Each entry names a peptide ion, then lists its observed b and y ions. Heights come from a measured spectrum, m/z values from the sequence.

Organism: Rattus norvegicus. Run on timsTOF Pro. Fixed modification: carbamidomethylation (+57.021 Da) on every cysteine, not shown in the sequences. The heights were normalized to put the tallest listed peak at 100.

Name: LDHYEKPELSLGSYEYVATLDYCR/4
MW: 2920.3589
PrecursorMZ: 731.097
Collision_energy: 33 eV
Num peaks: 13
366.177 60 b3
498.213 65 y3
613.240 100 y4
726.324 40 y5
816.899 56 b14++
827.372 40 y6
881.420 50 b15++
898.409 52 y7
962.952 49 b16++
997.477 7 y8
1012.486 31 b17++
1048.005 59 b18++
1160.541 17 y9

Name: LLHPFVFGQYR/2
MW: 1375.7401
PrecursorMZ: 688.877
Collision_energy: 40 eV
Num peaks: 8
364.234 100 b3
523.262 73 y4
608.355 71 b5
670.331 58 y5
769.399 73 y6
916.468 65 y7
1013.520 73 y8
1150.579 38 y9

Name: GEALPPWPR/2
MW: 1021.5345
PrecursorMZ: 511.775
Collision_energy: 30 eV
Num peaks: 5
258.108 77 b3
458.251 81 y3
555.304 81 y4
652.357 100 y5
836.478 29 y7

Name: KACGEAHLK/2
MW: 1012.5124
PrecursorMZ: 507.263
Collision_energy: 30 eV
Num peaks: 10
260.197 68 y2
417.191 39 b4
546.234 32 b5
597.336 49 y5
617.271 100 b6
654.357 27 y6
754.330 34 b7
814.388 55 y7
867.414 43 b8
885.425 50 y8

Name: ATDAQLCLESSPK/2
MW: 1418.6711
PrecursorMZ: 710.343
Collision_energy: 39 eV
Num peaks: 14
244.166 100 y2
288.119 88 b3
359.156 17 b4
418.230 53 y4
487.215 63 b5
547.272 34 y5
600.299 35 b6
660.356 62 y6
820.387 84 y7
873.413 57 b8
933.471 53 y8
1002.456 8 b9
1061.530 49 y9
1247.594 37 y11

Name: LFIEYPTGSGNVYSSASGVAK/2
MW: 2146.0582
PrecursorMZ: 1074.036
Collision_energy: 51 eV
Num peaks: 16
261.160 72 b2
461.272 46 y5
503.286 100 b4
619.341 11 y7
666.350 59 b5
706.373 64 y8
763.403 76 b6
864.450 21 b7
869.436 75 y9
1008.504 48 b9
1065.525 67 b10
1082.548 22 y11
1139.569 48 y12
1384.670 22 y15
1481.723 80 y16
1644.786 59 y17